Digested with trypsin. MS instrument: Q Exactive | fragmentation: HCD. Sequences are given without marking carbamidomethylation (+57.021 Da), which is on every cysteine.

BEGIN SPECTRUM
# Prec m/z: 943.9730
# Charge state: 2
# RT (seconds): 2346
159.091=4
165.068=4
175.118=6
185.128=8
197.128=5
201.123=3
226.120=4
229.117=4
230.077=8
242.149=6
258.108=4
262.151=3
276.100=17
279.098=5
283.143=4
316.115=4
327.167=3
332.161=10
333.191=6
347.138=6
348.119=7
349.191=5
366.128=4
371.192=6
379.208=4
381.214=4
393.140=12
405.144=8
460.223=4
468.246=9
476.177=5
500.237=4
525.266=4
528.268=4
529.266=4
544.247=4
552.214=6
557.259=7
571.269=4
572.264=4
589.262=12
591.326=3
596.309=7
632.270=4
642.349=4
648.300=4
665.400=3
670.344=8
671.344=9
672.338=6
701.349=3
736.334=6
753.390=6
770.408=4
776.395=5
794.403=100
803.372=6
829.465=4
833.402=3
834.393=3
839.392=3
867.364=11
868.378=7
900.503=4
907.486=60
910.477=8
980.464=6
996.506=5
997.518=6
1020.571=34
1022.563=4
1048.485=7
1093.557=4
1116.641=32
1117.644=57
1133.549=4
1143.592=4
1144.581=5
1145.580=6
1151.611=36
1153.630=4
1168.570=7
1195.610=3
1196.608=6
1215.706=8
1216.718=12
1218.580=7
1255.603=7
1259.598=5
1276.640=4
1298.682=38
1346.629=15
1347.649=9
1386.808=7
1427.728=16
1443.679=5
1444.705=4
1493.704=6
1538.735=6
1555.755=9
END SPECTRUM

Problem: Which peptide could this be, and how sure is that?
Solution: LAM[+15.9949]QEFMILPTGASSFK
Certainty: 99%

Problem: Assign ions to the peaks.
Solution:
185.128 b(2)
258.108 int QE
276.100 int M[+15.9949]Q
327.167 int PTGA
332.161 b(3)
347.138 int AM[+15.9949]Q
381.214 y(3)
405.144 int M[+15.9949]QE
460.223 b(4)
468.246 y(4)
476.177 int AM[+15.9949]QE
525.266 b(5)-CH4SO
552.214 int M[+15.9949]QEF
589.262 b(5)
596.309 y(6)
672.338 b(6)-CH4SO
736.334 b(6)
776.395 y(8)-H2O
794.403 y(8)
803.372 b(7)-CH4SO
867.364 b(7)
907.486 y(9)
980.464 b(8)
1020.571 y(10)
1093.557 b(9)
1151.611 y(11)
1298.682 y(12)
1427.728 y(13)
1538.735 y(14)-NH3

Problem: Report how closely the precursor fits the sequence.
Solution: The calculated m/z equals 943.9732; accordingly, the error equals -0.2 ppm.

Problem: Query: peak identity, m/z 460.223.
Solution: Peak at m/z 460.223, assigned b(4): the first 4 residues (LAMQ), charge 1+.